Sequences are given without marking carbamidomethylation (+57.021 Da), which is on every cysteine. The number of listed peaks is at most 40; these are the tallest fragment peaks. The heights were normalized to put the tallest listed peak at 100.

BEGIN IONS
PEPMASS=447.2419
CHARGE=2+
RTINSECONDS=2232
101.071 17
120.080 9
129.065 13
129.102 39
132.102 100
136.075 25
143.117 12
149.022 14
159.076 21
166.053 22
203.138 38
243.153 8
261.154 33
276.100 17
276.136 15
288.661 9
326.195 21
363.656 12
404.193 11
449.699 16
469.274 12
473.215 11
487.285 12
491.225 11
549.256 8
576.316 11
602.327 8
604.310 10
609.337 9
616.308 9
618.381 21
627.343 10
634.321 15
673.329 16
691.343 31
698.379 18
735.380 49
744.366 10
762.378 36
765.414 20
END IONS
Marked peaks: 132.102 is y1 +L | 203.138 is y2 +A | 618.381 is y6 | 765.414 is y7 +M[Oxidation] | 129.065 is b2 +GA | 276.100 is b3 +M[Oxidation] | 404.193 is b4 +K | 491.225 is b5 +S | 604.310 is b6 +L | 691.343 is b7 +S | 762.378 is b8 +A | 473.215 is b5-H2O | 627.343 is b7-CH4SO | 673.329 is b7-H2O | 698.379 is b8-CH4SO | 744.366 is b8-H2O | 101.071 is a2 | 576.316 is a6 | 159.076 is internal-SA | 276.136 is internal-M[Oxidation]K
Ranking:
  GAM[Oxidation]KSLSAL 99%
Modified residues: oxidation on M3
Chemical formula: C37H68N10O13S
Theoretical neutral mass: 892.4688 Da
Precursor error: +0.5 ppm
Share of listed intensity explained: 56%
Neutral mass: 892.469 Da

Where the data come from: Experimental condition: organism: Homo sapiens infected with Mycobacterium bovis BCG; strain: THP-1; material: macrophage-like cells (PMA-differentiated); treatment: infection with BCG-GFP; extract: HLA class I-bound peptides (W6/32 immunoprecipitation); fraction: pooled odd HPLC fractions. The analysis was done without digesting the sample with a protease. Spectrometer: Orbitrap Fusion Lumos.